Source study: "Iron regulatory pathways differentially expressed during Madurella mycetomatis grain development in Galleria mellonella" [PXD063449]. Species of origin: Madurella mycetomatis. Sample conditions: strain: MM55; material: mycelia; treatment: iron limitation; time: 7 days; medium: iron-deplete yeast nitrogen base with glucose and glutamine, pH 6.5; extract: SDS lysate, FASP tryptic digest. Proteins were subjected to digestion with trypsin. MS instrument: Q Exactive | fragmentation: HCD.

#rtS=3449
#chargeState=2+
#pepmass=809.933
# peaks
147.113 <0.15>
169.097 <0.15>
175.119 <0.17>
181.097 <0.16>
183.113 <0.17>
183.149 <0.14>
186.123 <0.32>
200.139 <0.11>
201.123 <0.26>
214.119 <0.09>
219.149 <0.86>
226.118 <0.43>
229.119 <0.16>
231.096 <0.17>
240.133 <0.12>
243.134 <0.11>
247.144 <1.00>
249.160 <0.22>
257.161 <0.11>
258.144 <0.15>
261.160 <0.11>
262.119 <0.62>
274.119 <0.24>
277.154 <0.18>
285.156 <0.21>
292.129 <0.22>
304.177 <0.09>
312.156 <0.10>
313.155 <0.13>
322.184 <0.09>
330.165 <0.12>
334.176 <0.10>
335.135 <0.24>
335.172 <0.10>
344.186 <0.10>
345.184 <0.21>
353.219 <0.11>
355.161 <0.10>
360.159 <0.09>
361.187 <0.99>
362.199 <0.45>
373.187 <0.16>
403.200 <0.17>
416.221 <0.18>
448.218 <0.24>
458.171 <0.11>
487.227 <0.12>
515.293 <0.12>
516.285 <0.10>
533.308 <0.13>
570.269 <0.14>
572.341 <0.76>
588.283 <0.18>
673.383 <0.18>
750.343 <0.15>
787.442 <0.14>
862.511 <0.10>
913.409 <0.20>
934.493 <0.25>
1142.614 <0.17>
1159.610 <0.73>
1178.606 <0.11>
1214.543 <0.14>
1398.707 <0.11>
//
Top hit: VFNVPQFNTPISQK
Certainty: very strong, 99%
Molecular formula: C75H115N19O21
Calculated mass: 1617.8515 Da
Intensity explained: 42%
Bonds covered: 9 of 13
Protein match: Eukaryotic translation initiation factor 2A (MMYC01_201328, A0A175WFX9)
Position in protein: 203-216
Protein's organism: Madurella mycetomatis
Order taken from the database: V1-F2, P5-Q6, P10-I11, S12-Q13
Peak annotations: 147.113 [y1], 219.149 [a2], 247.144 [b2], 257.161 [y2-H2O], 258.144 [y2-NH3], 361.187 [b3], 362.199 [y3], 373.187 [internal PQF], 487.227 [internal PQFN], 572.341 [y5], 673.383 [y6], 787.442 [y7], 934.493 [y8], 1159.610 [y10]